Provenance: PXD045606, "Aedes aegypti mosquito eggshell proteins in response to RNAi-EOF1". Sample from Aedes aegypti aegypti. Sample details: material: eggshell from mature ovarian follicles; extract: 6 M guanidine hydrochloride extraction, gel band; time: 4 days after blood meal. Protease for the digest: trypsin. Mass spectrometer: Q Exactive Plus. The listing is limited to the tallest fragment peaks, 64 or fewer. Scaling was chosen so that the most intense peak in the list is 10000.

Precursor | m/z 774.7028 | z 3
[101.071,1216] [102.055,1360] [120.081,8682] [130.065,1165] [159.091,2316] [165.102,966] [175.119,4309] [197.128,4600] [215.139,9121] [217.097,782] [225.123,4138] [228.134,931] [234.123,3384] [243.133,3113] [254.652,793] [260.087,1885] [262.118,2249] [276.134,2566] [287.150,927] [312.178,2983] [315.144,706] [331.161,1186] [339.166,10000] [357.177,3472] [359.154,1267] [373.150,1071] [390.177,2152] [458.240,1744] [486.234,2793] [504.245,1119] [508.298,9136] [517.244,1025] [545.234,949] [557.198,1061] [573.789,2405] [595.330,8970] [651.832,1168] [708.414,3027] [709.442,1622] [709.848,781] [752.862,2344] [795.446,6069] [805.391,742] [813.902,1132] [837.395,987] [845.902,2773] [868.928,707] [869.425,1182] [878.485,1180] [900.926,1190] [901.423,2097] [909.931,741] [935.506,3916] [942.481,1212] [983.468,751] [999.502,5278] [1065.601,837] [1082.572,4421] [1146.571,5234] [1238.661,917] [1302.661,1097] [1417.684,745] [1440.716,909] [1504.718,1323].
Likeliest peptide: ELNFQWSDGVFGM[Oxidation]SLSPVHR
ID confidence: 99%
Modified residues: oxidation on M13; Explained intensity: 90%; Bonds covered: 16 of 19; Measured neutral mass: 2321.087 Da
Matched peaks:
[101.071,1216][Q immonium] [102.055,1360][a1] [120.081,8682][F immonium] [130.065,1165][?] [159.091,2316][W immonium] [165.102,966][?] [175.119,4309][y1] [197.128,4600][PV internal] [215.139,9121][a2] [217.097,782][?] [225.123,4138][b2-H2O] [228.134,931][LN internal] [234.123,3384][NF-CO internal] [243.133,3113][b2] [254.652,793][y4++] [260.087,1885][SDG internal] [262.118,2249][NF internal] [276.134,2566][FQ internal] [287.150,927][QW-CO internal] [312.178,2983][y2] [315.144,706][QW internal] [331.161,1186][?] [339.166,10000][b3-H2O] [357.177,3472][b3] [359.154,1267][SDGV internal] [373.150,1071][?] [390.177,2152][NFQ internal] [458.240,1744][?] [486.234,2793][b4-H2O] [504.245,1119][b4] [508.298,9136][y4] [517.244,1025][?] [545.234,949][?] [557.198,1061][?] [573.789,2405][y10++] [595.330,8970][y5] [651.832,1168][y12++] [708.414,3027][y6] [709.442,1622][?] [709.848,781][?] [752.862,2344][y14++] [795.446,6069][y7] [805.391,742][?] [813.902,1132][y15-CH4SO++] [837.395,987][y15-NH3++] [845.902,2773][y15++] [868.928,707][?] [869.425,1182][?] [878.485,1180][y8-CH4SO] [900.926,1190][y16-H2O++] [901.423,2097][y16-NH3++] [909.931,741][y16++] [935.506,3916][y9-CH4SO] [942.481,1212][y8] [983.468,751][y17++] [999.502,5278][y9] [1065.601,837][?] [1082.572,4421][y10-CH4SO] [1146.571,5234][y10] [1238.661,917][y12-CH4SO] [1302.661,1097][y12] [1417.684,745][y13] [1440.716,909][y14-CH4SO] [1504.718,1323][y14].